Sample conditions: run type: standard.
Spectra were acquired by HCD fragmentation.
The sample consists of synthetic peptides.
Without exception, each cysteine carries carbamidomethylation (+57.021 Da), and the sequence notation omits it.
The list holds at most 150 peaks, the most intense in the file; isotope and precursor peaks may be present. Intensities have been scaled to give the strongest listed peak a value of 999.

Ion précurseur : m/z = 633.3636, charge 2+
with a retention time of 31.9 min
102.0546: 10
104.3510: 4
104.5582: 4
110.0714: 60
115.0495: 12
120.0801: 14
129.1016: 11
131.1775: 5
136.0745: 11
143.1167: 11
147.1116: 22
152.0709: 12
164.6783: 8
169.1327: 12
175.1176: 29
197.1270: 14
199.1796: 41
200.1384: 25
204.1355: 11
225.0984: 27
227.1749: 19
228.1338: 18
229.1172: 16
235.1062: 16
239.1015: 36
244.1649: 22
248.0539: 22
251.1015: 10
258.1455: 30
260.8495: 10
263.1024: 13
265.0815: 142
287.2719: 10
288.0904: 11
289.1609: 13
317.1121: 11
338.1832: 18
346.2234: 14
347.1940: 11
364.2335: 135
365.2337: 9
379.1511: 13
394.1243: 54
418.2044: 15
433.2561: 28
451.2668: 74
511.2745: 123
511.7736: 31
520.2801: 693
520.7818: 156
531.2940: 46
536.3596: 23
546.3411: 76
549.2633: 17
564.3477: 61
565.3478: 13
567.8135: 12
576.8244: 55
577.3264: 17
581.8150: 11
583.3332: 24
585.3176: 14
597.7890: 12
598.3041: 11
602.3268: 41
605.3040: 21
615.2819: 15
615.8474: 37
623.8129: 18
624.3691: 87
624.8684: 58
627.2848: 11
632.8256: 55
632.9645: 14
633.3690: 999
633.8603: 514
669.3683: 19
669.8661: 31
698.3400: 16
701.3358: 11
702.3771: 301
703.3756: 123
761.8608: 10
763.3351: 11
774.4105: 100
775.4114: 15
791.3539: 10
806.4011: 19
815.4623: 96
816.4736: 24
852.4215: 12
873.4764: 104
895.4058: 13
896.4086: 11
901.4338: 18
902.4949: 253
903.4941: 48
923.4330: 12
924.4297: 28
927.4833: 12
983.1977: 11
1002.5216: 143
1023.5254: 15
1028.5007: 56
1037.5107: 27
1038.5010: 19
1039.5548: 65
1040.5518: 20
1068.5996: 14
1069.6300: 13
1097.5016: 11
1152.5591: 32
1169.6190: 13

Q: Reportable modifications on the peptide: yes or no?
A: No reportable modification.

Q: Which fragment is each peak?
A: 102.0546 is Imm-E | 110.0714 is Imm-H | 175.1176 is y1 | 199.1796 is a2 | 225.0984 is internal-HS | 227.1749 is b2 | 338.1832 is internal-IHS | 346.2234 is b3-18 | 364.2335 is b3 | 365.2337 is b3+i | 433.2561 is b4-18 | 451.2668 is b4 | 511.2745 is y9-18(2+) | 511.7736 is y9-18(2+)+i | 520.2801 is y9(2+) | 520.7818 is y9(2+)+i | 536.3596 is a5 | 546.3411 is b5-18 | 564.3477 is b5 | 565.3478 is b5+i | 567.8135 is y10-18(2+) | 576.8244 is y10(2+) | 577.3264 is y10(2+)+i | 702.3771 is y6 | 703.3756 is y6+i | 815.4623 is y7 | 902.4949 is y8 | 903.4941 is y8+i | 1039.5548 is y9 | 1040.5518 is y9+i

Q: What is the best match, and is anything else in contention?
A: LIHSLPTSLER
Confidence in the match: 0.99

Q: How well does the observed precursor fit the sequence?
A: The expected m/z is 633.3642, making the error -1.0 ppm.

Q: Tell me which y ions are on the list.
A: y1, y6, y7, y8, y9 and y10.

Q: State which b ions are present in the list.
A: b2, b3, b4 and b5.

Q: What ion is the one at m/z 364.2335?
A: m/z: 364.2335 | Ion: b3 | Description: the first 3 residues (LIH), charge 1+